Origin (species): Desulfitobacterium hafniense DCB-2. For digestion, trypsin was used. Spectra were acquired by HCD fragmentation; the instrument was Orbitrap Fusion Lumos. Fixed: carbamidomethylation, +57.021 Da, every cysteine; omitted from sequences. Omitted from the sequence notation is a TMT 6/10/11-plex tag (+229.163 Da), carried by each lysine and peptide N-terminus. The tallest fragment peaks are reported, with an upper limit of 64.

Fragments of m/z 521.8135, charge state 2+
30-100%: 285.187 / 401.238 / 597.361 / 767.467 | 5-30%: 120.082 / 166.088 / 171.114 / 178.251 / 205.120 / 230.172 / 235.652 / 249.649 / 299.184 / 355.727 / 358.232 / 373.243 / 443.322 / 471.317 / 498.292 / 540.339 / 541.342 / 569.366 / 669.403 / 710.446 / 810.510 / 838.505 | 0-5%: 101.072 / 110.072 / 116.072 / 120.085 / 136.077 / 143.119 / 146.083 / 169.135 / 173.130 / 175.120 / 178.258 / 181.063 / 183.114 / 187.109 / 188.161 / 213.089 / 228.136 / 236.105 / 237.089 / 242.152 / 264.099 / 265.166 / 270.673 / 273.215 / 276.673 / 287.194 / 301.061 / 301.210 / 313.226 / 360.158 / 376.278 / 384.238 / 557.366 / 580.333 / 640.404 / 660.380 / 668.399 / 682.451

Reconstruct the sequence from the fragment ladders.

Precursor neutral mass is 1041.612 Da (m/z 521.8135, charge state 2+).

b-ion series, N-terminus onward, starting at 1.007 (a proton):
b1 287.194: +286.187 = G with the terminal +229.16
b2 401.238: +114.044 = N
b3 498.292: +97.054 = P
b4 597.361: +99.069 = V
b5 710.446: +113.085 = L/I
b6 767.467: +57.021 = G
b7 838.505: +71.038 = A
MH+ less water exceeds the last b ion by 186.10, corresponding to tentatively S + V, order unknown

Putting the steps together: GNPVLGA<gap 186.10>. This is not a full sequence. L = Leu or Ile.

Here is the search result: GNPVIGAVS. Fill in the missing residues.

186.10: VS, 186.100 by calculation
The peptide's calculated mass is 1041.602 Da.

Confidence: 99%
Peak assignments:
ion	m/z
int IG-CO	143.12
int IG	171.11
y2-H2O	187.11
y2	205.12
int GAV	228.14
cleaved tag	230.17
int IGA	242.15
b1	287.19
a2	373.24
b2	401.24
b3	498.29
a4	569.37
b4-NH3	580.33
b4	597.36
a5	682.45
b5	710.45
b6	767.47
a7	810.51
b7	838.51